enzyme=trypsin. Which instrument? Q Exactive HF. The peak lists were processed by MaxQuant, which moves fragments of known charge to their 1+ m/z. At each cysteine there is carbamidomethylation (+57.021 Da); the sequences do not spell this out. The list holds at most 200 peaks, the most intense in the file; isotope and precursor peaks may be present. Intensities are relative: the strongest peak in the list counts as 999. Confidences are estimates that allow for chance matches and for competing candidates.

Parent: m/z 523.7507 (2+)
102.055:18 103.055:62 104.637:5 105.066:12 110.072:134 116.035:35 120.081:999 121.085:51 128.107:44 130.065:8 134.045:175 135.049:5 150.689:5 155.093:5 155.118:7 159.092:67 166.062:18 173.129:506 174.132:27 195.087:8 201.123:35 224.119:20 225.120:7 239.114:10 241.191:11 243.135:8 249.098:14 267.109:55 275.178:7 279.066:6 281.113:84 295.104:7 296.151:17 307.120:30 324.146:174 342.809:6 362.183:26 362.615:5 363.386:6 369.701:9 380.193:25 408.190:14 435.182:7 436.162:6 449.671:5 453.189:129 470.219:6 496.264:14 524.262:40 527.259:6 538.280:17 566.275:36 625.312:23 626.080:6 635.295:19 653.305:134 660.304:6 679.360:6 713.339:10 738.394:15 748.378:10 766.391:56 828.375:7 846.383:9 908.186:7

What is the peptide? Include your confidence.
SIWHELFD, probability 98%

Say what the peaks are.
102.055: imm(E)
110.072: imm(H)
116.035: y1-H2O
120.081: imm(F)
121.085: imm(F) M+1
134.045: y1
135.049: y1 M+1
159.092: imm(W)
173.129: a2
174.132: a2 M+1
201.123: b2
239.114: int HE-CO
243.135: int EL
249.098: int HE-H2O
267.109: int HE
281.113: y2
296.151: int WH-CO
324.146: int WH
362.183: int HEL-H2O
380.193: int HEL
453.189: int WHE
527.259: int HELF
566.275: int IWHE
625.312: a5
635.295: b5-H2O
653.305: b5
660.304: y5
738.394: a6
748.378: b6-H2O
766.391: b6
828.375: y6-H2O
846.383: y6

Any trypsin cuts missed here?
It has none.

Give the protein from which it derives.
Transcription factor zinc-finger domain-containing protein (H16_B1492, Q0K144), residues 92 to 99.

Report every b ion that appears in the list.
b2, b5 and b6.

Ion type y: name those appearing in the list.
y1, y2, y5 and y6.